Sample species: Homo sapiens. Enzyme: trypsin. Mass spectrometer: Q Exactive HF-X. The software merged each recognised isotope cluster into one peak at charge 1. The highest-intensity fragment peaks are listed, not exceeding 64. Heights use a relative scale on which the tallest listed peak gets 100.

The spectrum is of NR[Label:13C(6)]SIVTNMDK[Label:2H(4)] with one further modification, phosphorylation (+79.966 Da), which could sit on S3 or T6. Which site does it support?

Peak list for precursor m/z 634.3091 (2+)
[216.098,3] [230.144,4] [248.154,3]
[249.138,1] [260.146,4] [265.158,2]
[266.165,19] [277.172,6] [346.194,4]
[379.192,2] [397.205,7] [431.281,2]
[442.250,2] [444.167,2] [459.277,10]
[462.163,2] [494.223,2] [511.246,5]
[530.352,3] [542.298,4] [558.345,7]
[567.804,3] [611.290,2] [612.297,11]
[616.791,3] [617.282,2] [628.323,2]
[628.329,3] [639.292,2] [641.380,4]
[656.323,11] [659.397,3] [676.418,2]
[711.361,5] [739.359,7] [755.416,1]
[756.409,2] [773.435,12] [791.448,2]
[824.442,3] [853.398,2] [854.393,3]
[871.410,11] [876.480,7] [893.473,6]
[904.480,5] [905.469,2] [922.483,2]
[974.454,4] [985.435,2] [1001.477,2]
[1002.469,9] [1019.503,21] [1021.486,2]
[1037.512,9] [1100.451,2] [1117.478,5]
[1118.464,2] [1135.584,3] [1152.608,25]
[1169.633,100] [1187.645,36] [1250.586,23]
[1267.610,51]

With the modification at S3, the peptide reads NR[Label:13C(6)]S[Phospho]IVTNMDK[Label:2H(4)]. It is S3, and not T6, that fits y5+ at 612.297, b5+ at 656.323 and y6+ at 711.361.

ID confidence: high
Assigned peaks: 1267.610 -> precursor+, 1019.503 -> b9-H3PO4+, 266.165 -> y2+, 773.435 -> b7-H3PO4+, 656.323 -> b5+, 871.410 -> b7+, 612.297 -> y5+, 459.277 -> b4-H3PO4+, 1002.469 -> b8+, 397.205 -> y3+, 558.345 -> b5-H3PO4+, 739.359 -> b6-H2O+, 277.172 -> b2+, 893.473 -> y8-H3PO4+, 904.480 -> b8-H3PO4+, 1117.478 -> b9+, 711.361 -> y6+, 511.246 -> y4+, 346.194 -> b3-H3PO4+, 260.146 -> b2-NH3+, 974.454 -> a8+, 854.393 -> b7-NH3+, 824.442 -> y7+, 659.397 -> b6-H3PO4+, 248.154 -> y2-H2O+, 628.329 -> a5+, 462.163 -> internal TNMD, 444.167 -> b3+, 853.398 -> b7-H2O+, 985.435 -> b8-NH3+, 639.292 -> b5-NH3+, 494.223 -> y4-NH3+, 1100.451 -> b9-NH3+, 379.192 -> b6++, 249.138 -> y2-NH3+